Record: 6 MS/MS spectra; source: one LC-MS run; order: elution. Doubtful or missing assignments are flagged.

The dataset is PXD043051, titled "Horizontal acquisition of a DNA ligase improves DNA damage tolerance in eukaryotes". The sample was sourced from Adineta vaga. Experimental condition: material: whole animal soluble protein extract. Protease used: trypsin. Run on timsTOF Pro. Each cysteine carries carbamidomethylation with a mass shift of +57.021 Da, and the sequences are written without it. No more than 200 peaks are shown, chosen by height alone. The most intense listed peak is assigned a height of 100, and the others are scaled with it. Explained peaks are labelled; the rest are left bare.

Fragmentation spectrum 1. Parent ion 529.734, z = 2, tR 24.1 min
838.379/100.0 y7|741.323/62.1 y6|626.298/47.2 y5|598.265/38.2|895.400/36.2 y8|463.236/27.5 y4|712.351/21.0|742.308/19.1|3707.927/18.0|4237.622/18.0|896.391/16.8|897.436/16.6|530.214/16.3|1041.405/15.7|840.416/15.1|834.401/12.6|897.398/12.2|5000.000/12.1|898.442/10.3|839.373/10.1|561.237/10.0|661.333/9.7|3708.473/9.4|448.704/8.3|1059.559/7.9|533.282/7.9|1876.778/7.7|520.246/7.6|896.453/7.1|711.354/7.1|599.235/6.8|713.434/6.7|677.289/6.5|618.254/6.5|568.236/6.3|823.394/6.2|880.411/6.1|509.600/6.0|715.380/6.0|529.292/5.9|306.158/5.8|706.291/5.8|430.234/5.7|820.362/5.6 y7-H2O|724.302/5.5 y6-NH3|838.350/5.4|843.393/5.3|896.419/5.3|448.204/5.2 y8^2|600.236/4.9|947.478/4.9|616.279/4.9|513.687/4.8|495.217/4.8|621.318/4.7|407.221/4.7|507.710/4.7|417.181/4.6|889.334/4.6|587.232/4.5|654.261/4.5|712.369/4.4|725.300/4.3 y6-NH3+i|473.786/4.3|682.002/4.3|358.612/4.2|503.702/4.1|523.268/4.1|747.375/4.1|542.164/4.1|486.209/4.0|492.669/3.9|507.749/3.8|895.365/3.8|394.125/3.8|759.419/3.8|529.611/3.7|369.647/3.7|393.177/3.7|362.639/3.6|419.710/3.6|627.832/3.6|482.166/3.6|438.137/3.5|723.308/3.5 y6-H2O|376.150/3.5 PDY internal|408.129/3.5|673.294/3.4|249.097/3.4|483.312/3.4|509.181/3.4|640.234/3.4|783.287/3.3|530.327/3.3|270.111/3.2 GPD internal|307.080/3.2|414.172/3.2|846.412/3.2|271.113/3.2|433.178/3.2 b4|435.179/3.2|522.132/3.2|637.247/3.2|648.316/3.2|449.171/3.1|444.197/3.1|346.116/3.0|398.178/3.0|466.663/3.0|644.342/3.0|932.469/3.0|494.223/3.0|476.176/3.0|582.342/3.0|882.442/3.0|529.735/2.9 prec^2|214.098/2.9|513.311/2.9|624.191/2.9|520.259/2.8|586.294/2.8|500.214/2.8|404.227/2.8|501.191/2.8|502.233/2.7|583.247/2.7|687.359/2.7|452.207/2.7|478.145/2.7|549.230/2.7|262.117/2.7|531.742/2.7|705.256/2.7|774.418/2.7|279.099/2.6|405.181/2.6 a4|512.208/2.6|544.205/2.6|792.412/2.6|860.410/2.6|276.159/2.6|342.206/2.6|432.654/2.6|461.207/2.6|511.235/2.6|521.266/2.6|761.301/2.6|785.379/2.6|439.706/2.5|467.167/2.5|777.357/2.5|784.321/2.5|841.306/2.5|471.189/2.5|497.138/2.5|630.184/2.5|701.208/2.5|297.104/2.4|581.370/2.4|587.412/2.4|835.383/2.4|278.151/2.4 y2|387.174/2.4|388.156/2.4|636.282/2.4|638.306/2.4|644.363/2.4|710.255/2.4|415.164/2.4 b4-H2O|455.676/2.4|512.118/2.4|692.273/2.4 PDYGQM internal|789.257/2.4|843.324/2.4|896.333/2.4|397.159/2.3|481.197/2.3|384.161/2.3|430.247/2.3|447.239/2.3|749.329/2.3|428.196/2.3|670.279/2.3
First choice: YGPDYGQMK (99%)

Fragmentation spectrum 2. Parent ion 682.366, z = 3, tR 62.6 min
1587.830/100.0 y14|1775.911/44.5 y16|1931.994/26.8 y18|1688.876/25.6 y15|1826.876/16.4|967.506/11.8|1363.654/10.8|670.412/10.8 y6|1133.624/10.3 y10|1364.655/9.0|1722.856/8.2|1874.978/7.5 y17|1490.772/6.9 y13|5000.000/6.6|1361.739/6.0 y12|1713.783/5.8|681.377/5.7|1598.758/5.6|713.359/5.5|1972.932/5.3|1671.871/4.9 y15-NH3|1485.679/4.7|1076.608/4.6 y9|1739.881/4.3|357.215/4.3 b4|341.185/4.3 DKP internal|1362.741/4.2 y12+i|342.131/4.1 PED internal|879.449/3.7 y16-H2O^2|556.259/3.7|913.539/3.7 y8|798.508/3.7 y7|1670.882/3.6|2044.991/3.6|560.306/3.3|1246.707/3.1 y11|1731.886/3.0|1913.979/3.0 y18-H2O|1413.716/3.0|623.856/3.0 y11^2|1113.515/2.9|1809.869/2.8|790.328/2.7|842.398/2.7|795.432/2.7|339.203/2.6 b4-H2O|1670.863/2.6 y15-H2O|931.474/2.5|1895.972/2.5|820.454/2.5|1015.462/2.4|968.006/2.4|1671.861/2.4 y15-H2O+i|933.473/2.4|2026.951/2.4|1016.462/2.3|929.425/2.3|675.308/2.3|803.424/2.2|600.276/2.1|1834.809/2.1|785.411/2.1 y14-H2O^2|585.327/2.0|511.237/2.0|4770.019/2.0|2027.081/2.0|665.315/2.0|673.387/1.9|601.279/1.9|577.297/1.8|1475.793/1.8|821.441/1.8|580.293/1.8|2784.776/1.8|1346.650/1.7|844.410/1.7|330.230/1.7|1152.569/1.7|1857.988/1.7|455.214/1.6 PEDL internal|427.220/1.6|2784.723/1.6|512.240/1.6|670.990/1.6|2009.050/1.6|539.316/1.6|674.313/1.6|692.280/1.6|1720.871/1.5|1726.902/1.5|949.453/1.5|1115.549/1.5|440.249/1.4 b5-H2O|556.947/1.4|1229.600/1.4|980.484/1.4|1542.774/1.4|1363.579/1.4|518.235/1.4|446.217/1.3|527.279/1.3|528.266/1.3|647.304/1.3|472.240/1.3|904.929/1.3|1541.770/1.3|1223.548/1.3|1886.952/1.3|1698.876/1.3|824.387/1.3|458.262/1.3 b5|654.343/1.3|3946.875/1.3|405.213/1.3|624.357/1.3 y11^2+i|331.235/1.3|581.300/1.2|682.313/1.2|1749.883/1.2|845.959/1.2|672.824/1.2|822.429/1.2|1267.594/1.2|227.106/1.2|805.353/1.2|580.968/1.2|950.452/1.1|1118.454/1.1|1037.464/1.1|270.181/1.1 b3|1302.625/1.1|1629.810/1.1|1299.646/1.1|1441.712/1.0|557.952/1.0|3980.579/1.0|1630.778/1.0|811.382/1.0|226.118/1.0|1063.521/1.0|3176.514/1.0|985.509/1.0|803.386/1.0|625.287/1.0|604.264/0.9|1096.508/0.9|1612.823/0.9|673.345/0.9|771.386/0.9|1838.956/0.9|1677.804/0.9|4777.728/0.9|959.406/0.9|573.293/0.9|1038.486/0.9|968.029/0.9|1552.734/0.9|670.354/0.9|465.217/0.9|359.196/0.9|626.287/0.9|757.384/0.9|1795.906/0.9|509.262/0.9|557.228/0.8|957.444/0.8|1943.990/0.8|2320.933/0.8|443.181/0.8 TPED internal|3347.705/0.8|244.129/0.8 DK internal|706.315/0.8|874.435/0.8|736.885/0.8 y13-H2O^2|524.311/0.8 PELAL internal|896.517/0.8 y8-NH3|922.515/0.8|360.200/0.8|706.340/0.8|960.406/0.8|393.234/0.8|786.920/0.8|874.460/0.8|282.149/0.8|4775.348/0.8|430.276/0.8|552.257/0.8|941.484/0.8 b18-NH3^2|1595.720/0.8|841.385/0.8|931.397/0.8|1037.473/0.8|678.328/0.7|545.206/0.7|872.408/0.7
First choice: LGVSTPEDLGYDKPELALK (65%) or IGVSTPEDLGYDKPELALK (35%)
I/L variants: identical fragment masses.

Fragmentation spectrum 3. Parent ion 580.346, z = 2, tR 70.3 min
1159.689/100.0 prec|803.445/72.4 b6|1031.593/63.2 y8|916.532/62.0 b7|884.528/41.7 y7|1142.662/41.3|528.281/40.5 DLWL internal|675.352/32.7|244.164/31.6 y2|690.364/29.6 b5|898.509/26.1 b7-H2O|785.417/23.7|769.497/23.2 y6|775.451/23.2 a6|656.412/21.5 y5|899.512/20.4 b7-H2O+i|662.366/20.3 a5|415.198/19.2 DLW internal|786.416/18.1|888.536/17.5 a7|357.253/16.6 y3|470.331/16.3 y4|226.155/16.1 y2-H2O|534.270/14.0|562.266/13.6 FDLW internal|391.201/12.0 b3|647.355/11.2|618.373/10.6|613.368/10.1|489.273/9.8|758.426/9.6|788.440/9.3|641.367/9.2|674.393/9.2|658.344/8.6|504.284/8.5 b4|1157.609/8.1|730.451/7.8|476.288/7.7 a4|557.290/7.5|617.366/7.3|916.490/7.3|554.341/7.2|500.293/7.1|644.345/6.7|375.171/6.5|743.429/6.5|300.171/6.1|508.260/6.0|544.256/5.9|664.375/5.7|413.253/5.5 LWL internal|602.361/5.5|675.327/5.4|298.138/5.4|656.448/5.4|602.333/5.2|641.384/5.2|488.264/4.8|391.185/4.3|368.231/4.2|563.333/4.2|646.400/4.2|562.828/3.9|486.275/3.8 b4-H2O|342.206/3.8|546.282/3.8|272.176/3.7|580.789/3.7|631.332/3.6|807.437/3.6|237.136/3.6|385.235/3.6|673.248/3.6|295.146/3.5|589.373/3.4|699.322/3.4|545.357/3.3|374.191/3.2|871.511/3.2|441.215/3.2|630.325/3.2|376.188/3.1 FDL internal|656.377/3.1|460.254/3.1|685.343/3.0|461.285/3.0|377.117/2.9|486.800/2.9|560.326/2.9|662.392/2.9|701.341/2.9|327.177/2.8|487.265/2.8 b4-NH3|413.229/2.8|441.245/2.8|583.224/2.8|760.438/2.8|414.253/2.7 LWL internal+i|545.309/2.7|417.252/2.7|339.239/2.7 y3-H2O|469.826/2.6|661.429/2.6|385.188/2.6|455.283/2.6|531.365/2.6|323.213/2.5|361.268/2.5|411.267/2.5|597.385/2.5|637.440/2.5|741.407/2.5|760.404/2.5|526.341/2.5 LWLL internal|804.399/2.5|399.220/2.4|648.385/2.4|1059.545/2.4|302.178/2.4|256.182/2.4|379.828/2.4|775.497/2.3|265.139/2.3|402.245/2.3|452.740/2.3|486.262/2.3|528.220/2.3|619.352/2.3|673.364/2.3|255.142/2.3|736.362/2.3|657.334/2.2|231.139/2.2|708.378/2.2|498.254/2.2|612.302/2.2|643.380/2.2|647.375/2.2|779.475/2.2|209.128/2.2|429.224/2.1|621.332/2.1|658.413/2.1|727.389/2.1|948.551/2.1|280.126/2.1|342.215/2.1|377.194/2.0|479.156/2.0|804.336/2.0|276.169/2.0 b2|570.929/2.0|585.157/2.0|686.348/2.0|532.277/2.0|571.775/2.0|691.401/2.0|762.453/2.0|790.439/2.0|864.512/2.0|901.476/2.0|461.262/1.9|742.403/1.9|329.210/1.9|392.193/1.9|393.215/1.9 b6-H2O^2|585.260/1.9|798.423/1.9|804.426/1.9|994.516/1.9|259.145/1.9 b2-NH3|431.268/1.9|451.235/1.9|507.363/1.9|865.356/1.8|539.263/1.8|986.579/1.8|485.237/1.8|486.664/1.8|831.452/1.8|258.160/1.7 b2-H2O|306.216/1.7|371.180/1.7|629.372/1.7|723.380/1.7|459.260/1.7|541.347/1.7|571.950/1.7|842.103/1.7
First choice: KFDLWLLPK (50%) or KFDIWLLPK (50%)
I/L variants: identical fragment masses.

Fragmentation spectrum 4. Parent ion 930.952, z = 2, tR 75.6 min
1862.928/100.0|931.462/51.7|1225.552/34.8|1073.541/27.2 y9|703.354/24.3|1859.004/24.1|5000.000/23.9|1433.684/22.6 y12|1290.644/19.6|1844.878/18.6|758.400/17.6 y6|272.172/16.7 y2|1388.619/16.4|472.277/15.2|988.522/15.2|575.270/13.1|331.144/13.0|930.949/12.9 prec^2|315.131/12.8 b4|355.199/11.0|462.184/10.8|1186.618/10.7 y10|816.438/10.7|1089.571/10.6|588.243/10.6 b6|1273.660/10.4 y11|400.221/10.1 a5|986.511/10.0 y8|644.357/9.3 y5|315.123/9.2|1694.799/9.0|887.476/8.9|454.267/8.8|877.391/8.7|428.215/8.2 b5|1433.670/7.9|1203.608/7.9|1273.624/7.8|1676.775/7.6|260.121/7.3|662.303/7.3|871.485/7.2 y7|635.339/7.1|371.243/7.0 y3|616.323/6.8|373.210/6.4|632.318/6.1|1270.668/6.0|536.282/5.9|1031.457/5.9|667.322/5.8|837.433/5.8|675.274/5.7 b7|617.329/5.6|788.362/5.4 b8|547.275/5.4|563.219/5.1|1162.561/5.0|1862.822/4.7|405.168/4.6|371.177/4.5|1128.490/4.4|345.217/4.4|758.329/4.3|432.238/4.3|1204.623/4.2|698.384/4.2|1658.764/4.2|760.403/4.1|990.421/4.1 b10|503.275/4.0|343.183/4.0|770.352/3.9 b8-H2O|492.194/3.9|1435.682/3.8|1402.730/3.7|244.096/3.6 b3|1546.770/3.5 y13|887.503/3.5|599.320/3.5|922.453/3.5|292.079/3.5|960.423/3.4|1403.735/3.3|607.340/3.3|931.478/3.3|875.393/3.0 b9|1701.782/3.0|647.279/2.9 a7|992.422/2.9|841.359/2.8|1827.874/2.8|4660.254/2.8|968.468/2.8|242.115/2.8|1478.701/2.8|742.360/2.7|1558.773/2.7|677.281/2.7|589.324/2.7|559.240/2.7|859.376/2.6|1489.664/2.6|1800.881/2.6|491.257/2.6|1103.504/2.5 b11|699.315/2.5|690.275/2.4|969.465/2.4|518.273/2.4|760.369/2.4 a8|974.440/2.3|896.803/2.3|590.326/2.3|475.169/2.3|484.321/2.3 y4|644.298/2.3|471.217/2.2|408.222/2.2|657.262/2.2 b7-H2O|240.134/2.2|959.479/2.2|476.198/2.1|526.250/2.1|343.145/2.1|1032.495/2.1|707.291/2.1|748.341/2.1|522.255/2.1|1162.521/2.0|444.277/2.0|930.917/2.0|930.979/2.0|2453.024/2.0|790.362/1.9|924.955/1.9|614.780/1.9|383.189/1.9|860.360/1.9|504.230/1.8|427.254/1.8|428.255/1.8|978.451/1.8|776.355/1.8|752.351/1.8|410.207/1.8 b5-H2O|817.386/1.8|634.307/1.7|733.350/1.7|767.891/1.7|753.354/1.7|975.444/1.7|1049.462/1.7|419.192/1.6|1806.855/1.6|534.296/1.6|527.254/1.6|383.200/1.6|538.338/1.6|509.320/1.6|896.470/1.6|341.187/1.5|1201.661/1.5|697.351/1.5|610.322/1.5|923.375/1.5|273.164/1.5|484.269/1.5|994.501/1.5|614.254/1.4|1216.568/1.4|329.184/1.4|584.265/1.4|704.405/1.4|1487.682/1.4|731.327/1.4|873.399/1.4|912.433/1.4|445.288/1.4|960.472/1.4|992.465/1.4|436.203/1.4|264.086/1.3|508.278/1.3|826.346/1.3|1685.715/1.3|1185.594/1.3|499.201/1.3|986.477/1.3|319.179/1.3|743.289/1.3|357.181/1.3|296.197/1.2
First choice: AGDAICSLSDINCIVPR (50%) or AGDAICSLSDINCLVPR (50%)
I/L variants: identical fragment masses.

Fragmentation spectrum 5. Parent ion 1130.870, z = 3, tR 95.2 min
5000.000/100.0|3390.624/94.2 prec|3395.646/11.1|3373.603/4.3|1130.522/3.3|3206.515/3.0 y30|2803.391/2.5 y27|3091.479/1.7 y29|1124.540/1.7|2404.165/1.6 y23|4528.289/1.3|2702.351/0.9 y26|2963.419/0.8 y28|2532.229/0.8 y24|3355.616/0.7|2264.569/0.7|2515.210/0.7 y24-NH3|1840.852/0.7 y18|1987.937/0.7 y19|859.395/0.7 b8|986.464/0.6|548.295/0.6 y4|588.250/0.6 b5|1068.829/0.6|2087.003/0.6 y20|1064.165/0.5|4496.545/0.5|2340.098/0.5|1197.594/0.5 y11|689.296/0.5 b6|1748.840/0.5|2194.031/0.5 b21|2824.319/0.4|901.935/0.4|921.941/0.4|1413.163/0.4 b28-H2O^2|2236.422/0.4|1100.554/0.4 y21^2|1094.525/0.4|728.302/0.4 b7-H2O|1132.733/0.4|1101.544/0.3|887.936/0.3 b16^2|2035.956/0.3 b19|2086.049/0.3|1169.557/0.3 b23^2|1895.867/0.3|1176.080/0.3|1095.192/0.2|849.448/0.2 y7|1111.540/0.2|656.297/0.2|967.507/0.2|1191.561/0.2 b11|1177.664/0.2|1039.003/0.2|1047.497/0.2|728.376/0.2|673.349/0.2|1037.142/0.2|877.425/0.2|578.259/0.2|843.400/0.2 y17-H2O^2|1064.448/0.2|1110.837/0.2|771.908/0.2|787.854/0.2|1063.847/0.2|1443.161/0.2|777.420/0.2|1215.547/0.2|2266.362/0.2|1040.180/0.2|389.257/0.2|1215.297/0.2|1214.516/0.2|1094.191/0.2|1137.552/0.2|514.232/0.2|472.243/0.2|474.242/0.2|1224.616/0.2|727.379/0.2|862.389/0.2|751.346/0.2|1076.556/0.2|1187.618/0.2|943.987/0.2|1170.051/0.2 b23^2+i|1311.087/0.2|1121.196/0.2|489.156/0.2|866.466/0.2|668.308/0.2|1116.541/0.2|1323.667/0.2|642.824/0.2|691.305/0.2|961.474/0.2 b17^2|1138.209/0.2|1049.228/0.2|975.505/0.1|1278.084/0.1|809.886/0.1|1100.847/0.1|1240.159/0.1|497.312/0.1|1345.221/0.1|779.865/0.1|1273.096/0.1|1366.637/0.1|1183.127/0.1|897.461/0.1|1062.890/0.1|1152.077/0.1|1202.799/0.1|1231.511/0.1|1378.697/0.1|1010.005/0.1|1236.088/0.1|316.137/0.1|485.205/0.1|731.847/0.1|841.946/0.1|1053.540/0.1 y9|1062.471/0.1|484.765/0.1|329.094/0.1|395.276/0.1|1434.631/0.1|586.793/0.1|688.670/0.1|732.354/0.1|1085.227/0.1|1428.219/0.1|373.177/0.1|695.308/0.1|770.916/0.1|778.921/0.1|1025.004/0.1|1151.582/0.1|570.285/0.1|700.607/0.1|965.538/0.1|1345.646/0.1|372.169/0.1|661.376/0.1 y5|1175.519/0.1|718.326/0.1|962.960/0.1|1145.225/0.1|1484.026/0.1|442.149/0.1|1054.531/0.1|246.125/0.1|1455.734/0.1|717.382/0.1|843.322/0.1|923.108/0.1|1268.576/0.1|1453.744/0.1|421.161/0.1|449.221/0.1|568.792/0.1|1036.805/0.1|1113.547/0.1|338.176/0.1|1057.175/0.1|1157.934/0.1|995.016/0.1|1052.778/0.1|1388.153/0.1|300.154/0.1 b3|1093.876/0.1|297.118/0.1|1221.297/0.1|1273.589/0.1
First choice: IADQCTGLQGFLVFHSFGGGTGSGFTSLLMER (40%) or LADQCTGLQGFLVFHSFGGGTGSGFTSLLMER (20%) or something unlisted (40%)
I/L variants: identical fragment masses.

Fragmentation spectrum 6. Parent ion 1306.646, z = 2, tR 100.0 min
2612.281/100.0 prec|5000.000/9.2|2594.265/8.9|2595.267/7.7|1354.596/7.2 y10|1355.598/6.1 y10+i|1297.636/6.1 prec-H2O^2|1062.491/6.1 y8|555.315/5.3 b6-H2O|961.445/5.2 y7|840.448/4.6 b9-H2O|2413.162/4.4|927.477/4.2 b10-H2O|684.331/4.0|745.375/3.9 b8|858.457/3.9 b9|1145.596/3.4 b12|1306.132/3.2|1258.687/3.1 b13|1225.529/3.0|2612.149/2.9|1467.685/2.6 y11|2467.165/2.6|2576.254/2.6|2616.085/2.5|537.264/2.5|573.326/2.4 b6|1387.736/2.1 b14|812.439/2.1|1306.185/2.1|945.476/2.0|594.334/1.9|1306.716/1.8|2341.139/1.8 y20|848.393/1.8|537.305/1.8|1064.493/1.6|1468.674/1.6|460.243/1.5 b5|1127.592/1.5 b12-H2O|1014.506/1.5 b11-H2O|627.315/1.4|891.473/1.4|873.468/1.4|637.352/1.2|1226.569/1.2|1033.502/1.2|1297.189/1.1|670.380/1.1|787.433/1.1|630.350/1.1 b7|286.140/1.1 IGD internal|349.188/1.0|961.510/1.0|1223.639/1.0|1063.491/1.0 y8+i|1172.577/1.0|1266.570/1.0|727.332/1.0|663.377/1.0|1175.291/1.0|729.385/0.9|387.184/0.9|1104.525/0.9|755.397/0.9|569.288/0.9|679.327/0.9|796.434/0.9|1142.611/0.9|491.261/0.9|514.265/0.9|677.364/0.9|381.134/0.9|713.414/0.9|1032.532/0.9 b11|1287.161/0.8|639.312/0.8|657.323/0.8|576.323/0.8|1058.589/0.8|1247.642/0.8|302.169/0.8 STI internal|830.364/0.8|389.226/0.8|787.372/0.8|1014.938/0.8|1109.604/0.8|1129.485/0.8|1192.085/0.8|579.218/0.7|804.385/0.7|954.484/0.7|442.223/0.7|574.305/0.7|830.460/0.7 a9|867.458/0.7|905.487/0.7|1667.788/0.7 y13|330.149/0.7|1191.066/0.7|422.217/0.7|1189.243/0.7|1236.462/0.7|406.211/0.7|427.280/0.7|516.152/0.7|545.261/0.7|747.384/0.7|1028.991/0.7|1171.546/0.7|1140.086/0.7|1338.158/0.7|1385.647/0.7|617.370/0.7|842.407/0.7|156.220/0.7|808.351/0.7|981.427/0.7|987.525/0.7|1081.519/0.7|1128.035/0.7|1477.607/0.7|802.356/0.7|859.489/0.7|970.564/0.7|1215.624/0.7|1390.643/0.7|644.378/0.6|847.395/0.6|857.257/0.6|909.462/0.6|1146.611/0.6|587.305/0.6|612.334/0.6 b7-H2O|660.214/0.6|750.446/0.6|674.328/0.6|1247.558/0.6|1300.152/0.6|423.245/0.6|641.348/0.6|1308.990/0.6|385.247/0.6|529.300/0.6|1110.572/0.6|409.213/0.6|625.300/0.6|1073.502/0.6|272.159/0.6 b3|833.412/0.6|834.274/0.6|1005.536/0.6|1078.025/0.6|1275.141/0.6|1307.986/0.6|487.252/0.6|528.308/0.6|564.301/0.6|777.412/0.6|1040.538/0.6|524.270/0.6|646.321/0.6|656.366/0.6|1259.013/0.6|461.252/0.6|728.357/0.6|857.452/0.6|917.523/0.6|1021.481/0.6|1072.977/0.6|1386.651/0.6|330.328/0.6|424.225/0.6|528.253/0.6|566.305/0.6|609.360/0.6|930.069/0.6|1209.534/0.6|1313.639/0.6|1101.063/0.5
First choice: SIASTIGDLSSLLEYTDYFNQFK (99%)